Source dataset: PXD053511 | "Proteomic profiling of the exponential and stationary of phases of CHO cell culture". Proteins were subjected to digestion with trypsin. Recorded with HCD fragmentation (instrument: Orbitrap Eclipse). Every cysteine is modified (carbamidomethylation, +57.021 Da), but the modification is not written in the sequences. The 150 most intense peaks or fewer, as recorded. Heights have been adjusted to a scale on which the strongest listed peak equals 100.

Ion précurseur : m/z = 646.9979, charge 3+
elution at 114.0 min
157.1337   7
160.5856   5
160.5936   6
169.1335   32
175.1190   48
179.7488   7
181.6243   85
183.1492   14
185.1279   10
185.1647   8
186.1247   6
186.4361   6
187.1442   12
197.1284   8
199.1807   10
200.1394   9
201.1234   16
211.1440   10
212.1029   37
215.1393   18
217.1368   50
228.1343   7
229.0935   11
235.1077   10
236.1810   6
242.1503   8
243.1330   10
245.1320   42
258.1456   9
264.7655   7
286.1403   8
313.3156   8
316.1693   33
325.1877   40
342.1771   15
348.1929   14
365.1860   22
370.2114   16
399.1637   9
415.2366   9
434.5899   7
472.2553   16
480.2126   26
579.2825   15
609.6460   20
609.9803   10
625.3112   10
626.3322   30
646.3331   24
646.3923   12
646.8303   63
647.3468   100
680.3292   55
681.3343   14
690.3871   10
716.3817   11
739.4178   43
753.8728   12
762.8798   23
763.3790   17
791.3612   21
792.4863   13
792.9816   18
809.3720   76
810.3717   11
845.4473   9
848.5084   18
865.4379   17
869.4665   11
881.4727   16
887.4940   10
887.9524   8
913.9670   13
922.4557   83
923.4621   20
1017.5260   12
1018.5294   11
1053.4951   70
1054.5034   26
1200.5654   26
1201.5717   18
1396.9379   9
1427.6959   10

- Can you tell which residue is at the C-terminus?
  Lysine [K].

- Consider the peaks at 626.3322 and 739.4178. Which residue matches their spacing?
  The difference is 113.0856, which corresponds to leucine or isoleucine (L/I), residue mass 113.0841.

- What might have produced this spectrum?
  LMAVPNLFMLETVDSMK
Match probability: 99%

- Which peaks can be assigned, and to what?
  internal VP-CO 169.1335
internal VP 197.1284
internal NL-CO 200.1394
internal TV 201.1234
internal PN 212.1029
internal LE-CO 215.1393
a2 217.1368
internal NL 228.1343
internal LE 243.1330
b2 245.1320
b3 316.1693
internal PNL 325.1877
y3 365.1860
b4 415.2366
internal PNLF 472.2553
y4 480.2126
y5 579.2825
b6 626.3322
y6 680.3292
y6+i 681.3343
internal PNLFML 716.3817
b7 739.4178
y13-H2O^2 753.8728
y13^2 762.8798
y13^2+i 763.3790
y7-H2O 791.3612
y7 809.3720
y7+i 810.3717
b8-NH3 869.4665
y8 922.4557
y8+i 923.4621
b9 1017.5260
b9+i 1018.5294
y9 1053.4951
y9+i 1054.5034
y10 1200.5654
y10+i 1201.5717
y12 1427.6959

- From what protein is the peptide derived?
  Pyridoxal phosphate homeostasis protein (PROSC, A0A8C2MKE9), residues 136 to 152; number of other genes with the same peptide: 2.

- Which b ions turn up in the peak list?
  b2, b3, b4, b6, b7 and b9.